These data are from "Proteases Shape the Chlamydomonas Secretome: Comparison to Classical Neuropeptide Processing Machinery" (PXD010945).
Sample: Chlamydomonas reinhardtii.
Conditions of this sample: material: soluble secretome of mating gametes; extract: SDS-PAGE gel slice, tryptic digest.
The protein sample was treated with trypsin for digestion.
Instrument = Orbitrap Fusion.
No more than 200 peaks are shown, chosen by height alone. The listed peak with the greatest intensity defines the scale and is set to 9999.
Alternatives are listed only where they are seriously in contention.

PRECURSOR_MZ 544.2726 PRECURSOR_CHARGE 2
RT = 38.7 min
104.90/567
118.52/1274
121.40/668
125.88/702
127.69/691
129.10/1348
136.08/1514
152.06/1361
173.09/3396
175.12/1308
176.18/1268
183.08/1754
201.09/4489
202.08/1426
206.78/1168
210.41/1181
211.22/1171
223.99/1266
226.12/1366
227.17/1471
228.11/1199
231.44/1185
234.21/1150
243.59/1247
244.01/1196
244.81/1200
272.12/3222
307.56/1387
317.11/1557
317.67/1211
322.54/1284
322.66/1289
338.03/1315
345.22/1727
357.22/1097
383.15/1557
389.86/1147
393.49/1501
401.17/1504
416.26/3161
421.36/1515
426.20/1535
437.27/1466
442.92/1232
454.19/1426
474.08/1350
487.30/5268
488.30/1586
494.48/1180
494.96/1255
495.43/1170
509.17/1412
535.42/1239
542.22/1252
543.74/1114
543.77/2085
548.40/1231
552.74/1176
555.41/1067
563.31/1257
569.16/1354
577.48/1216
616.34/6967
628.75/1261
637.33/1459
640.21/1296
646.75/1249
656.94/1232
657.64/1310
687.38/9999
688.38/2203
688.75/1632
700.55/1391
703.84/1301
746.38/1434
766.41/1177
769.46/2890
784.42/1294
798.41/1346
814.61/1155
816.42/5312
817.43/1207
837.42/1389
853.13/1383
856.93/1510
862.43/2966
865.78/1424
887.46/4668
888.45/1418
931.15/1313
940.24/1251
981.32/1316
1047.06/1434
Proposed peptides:
* EAAEAEAAGLR	0.99
Modified residues: none
Calculated mass: 1086.5306 Da
Precursor mass error: +0.1 ppm
Cleavages seen: 8 of 10
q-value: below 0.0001
Measured neutral mass: 1086.531 Da
Fragment annotation: 173.09 (a2), 175.12 (y1), 183.08 (b2-H2O), 201.09 (b2), 272.12 (b3), 345.22 (y3), 383.15 (b4-H2O), 401.17 (b4), 416.26 (y4), 454.19 (b5-H2O), 487.30 (y5), 488.30 (y5 isotope), 616.34 (y6), 687.38 (y7), 688.38 (y7 isotope), 798.41 (y8-H2O), 816.42 (y8), 817.43 (y8 isotope), 887.46 (y9), 888.45 (y9 isotope)